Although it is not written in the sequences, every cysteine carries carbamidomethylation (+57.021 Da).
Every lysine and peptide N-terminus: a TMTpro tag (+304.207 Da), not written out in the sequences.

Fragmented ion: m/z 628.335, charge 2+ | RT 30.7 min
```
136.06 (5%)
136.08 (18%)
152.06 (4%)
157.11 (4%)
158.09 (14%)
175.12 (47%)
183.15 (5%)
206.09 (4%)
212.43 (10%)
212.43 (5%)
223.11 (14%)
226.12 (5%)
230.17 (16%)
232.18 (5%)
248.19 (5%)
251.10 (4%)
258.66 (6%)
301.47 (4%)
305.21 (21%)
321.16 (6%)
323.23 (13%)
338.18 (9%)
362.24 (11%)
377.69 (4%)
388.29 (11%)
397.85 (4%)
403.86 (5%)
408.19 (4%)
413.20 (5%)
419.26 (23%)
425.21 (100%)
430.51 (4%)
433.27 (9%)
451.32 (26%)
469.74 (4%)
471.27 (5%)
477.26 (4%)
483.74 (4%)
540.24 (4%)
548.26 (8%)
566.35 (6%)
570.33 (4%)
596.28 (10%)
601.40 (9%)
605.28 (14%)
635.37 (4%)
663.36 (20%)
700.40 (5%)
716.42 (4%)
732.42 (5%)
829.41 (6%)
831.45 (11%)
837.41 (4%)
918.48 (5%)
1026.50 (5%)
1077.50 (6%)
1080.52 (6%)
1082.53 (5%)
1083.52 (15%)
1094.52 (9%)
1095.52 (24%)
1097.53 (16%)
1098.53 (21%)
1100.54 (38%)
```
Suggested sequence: GGPLSDSYR
Match probability: 0.99
Modified residues: only the fixed ones
Chemical formula: C48[13C]7H87N13[15N]2O18
Theoretical neutral mass: 1254.6529 Da
Intensity explained: 41%
Bond coverage: 6 of 8
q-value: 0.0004
Peak assignments:
| m/z | ion |
|---|---|
| 136.08 | Y immonium |
| 157.11 | y1-H2O |
| 158.09 | y1-NH3 |
| 175.12 | y1 |
| 305.21 | intact tag |
| 321.16 | y2-NH3 |
| 338.18 | y2 |
| 362.24 | b1 |
| 408.19 | y3-NH3 |
| 413.20 | PLSD internal |
| 419.26 | b2 |
| 425.21 | y3 |
| 540.24 | y4 |
| 716.42 | b5 |
| 831.45 | b6 |
| 837.41 | y7 |
| 918.48 | b7 |

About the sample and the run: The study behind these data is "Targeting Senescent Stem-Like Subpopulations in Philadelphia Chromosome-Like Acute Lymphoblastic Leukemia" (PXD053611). Species sampled: Mus musculus. Experimental condition: run type: fraction series; material: leukemia cells from xenograft; health: CRLF2-rearranged Ph-like B-cell acute lymphoblastic leukemia; treatment: ruxolitinib in vivo; extract: TiO2 phosphopeptide enrichment; mixed channels: ruxolitinib 0, 3, 7, 28, 56 days in two xenograft models; fraction: 12. The digesting enzyme was trypsin. For these measurements the instrument was Q Exactive HF and fragmentation was done by HCD.